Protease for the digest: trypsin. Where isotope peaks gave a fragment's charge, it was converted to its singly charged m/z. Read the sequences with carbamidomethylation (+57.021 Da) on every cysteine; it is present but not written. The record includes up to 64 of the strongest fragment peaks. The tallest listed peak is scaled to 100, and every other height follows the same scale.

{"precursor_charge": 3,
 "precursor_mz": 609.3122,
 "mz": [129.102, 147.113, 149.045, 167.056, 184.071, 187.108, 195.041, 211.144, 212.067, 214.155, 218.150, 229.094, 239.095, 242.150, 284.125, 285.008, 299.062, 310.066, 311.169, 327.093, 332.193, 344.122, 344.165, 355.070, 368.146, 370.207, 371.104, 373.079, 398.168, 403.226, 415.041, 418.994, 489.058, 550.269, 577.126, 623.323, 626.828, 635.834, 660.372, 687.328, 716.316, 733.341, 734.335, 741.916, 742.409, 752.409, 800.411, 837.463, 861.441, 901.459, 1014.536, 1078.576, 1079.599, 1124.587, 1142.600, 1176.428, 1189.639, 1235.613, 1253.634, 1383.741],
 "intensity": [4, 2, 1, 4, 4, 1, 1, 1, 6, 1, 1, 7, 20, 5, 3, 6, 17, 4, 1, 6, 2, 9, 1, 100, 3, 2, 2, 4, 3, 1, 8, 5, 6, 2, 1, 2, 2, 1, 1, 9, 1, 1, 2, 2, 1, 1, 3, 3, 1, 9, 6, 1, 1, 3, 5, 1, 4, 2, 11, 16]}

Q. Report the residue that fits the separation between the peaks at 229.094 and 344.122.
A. Gap: 115.028 | Match: aspartate (D) | Residue mass: 115.027

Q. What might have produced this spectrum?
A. NNDVLQQLTIHM[+15.9949]ANAK, near certain, 99%

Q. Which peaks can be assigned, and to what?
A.
- 1383.741: y12
- 1253.634: y11-NH3
- 901.459: y8
- 687.328: y6
- 344.122: b3
- 229.094: b2
- 1014.536: y9
- 212.067: b2-NH3
- 327.093: b3-NH3
- 1142.600: y10
- 129.102: y1-H2O
- 800.411: y7
- 1124.587: y10-H2O
- 837.463: y8-CH4SO
- 147.113: y1
- 370.207: internal LQQ
- 623.323: y6-CH4SO
- 332.193: y3
- 626.828: y11-H2O++
- 741.916: y13++
- 550.269: y5
- 344.165: y6++
- 218.150: y2
- 635.834: y11++
- 403.226: y4

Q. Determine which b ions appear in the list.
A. b2 and b3.